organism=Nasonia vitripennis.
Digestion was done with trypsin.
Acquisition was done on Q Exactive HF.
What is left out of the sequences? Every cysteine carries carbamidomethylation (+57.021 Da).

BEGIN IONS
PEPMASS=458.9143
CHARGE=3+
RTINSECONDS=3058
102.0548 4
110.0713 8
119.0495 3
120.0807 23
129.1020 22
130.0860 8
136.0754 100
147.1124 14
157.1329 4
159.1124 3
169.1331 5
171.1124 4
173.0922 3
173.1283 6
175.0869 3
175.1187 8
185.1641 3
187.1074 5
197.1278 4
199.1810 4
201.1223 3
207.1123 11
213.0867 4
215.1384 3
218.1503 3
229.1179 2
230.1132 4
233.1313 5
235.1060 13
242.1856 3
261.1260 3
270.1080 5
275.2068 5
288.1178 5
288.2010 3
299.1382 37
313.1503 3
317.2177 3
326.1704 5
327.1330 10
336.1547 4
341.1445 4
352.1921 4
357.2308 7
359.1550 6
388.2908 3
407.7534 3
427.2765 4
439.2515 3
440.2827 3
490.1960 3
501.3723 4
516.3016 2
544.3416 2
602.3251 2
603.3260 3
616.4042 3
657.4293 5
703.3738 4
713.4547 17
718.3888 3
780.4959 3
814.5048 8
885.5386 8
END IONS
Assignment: YYYATPDLLKK (confidence 99%)
Molecular formula: C67H99N13O18
Precursor mass error: -1.5 ppm
Matched intensity: 64%
Neutral mass: 1373.721 Da
Order taken from the database: none
Assigned peaks:
ion	m/z
y1	147.1124
y2	275.2068
y3	388.2908
y4	501.3723
y5	616.4042
y6	713.4547
y6²⁺	357.2308
y7	814.5048
y7²⁺	407.7534
y8	885.5386
b2	327.1330
b3	490.1960
y1-H2O	129.1020
y1-NH3	130.0860
a2	299.1382
int AT	173.0922
int DL-CO	201.1223
int YA-CO	207.1123
int PD	213.0867
int DL	229.1179
int YA	235.1060
int LK	242.1856
int PDL	326.1704
int YAT	336.1547
int PDLL	439.2515
imm. Y	136.0754